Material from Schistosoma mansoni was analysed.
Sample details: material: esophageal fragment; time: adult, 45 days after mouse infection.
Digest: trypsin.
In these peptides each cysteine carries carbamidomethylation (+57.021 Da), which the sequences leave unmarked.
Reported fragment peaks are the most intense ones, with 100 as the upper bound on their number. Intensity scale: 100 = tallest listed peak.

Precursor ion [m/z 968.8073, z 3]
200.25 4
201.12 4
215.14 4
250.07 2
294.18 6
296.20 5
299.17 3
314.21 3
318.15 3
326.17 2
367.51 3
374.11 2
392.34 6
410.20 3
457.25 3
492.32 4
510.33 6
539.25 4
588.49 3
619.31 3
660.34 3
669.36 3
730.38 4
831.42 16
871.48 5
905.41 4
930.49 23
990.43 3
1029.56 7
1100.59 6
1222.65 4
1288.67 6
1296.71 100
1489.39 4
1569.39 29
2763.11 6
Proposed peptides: {"GQIQELLSCGSLTNDTSAVVTATTYFK": 0.90}
Modified residues: only the fixed ones | Chemical formula: C125H202N32O45S | Calculated mass: 2903.4223 Da | Bond coverage: 10 of 26 | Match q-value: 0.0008 | Species: Schistosoma mansoni | Observed mass: 2903.400 Da | Stretches of unproven order: G1-I3, Q4-L6, L7-D15, T16-S17, A22-T24, F26-K27
Labelled peaks: {"y2": 294.18, "internal LLS-H2O": 296.20, "b3": 299.17, "internal LLS": 314.21, "b4-NH3": 410.20, "y3": 457.25, "b5-NH3": 539.25, "b6": 669.36, "y6": 730.38, "y7": 831.42, "y8": 930.49, "y9": 1029.56, "y10": 1100.59, "y12": 1288.67}